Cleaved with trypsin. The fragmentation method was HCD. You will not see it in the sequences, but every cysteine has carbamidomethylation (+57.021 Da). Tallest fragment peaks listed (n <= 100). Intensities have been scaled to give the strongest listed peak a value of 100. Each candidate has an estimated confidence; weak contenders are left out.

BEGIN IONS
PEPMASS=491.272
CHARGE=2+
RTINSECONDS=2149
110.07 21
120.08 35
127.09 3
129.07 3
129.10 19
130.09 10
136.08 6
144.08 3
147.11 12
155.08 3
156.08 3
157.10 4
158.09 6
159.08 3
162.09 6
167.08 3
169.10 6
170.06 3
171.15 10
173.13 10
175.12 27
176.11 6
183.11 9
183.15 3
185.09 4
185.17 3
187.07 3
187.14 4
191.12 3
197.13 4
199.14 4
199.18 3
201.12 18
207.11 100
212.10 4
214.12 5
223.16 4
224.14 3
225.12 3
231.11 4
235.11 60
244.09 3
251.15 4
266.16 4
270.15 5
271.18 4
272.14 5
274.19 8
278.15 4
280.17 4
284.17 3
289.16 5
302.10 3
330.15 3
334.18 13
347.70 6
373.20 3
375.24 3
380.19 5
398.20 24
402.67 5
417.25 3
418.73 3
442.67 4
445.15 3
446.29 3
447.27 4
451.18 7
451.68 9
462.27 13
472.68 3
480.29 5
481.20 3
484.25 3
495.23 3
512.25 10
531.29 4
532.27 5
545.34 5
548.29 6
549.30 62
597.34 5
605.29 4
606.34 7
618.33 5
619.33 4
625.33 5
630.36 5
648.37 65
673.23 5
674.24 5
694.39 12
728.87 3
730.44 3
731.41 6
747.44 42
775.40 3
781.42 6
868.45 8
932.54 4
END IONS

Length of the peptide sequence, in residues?
The peptide has 9 residues.

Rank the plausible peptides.
  SFVVSSSLR (0.99)

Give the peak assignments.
[(120.08, "imm F"), (158.09, "y(1)-NH3"), (171.15, "int VV-CO"), (173.13, "int SL-CO"), (175.12, "y(1)"), (183.11, "int SL-H2O"), (199.14, "int VV"), (201.12, "int SL"), (207.11, "a(2)"), (235.11, "b(2)"), (271.18, "y(2)-NH3"), (334.18, "b(3)"), (375.24, "y(3)"), (462.27, "y(4)"), (531.29, "y(5)-H2O"), (532.27, "y(5)-NH3"), (549.30, "y(5)"), (630.36, "y(6)-H2O"), (648.37, "y(6)"), (747.44, "y(7)")]

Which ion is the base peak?
It is a(2) at m/z 207.11: the first 2 residues (SF), charge 1+, minus CO.

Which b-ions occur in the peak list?
b2 and b3.